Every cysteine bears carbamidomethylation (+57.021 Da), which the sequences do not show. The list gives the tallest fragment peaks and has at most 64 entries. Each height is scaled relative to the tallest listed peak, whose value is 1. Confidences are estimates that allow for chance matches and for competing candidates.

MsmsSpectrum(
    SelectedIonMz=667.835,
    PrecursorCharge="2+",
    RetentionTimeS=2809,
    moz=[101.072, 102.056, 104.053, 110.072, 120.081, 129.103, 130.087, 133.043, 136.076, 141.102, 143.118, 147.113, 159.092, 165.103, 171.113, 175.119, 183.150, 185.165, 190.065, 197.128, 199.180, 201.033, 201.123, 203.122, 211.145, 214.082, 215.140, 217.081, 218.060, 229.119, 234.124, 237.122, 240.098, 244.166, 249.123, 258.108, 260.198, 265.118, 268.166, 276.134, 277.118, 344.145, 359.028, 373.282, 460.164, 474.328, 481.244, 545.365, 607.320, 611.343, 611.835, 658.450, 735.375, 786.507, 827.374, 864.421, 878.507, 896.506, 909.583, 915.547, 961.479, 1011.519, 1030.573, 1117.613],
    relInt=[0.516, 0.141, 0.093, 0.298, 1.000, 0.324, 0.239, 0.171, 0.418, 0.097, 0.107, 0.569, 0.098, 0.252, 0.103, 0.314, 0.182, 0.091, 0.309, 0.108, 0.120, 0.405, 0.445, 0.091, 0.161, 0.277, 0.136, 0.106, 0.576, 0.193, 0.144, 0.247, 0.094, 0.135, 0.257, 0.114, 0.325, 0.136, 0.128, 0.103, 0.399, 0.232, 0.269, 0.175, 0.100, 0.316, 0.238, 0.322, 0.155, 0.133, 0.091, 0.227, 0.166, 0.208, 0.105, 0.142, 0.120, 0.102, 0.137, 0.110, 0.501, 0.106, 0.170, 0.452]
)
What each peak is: 101.072 is imm Q; 102.056 is imm E; 129.103 is y1-18; 130.087 is y1-17; 133.043 is imm C(cam); 147.113 is y1; 190.065 is a2; 218.060 is b2; 260.198 is y2; 373.282 is y3; 460.164 is SDEQ internal; 474.328 is y4; 545.365 is y5; 658.450 is y6; 786.507 is y7; 915.547 is y8; 1030.573 is y9; 1117.613 is y10
Call: GCSDEQLATLLK, secure
Mods: only the fixed ones; Chemical formula: C55H95N15O21S; Monoisotopic mass: 1333.6548 Da; Bond coverage: 10 of 11; Measured neutral mass: 1333.655 Da; Residues the ladder does not order: G1-C2
Probable second peptide in the scan: FEVPEGAPSFTR, charge 2, m/z 668.83; its peaks: 175.119 is y1; 277.118 is b2; 607.320 is y5; 735.375 is y7; 864.421 is y8; 961.479 is y9

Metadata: Digestion enzyme: trypsin. Which fragmentation method? HCD.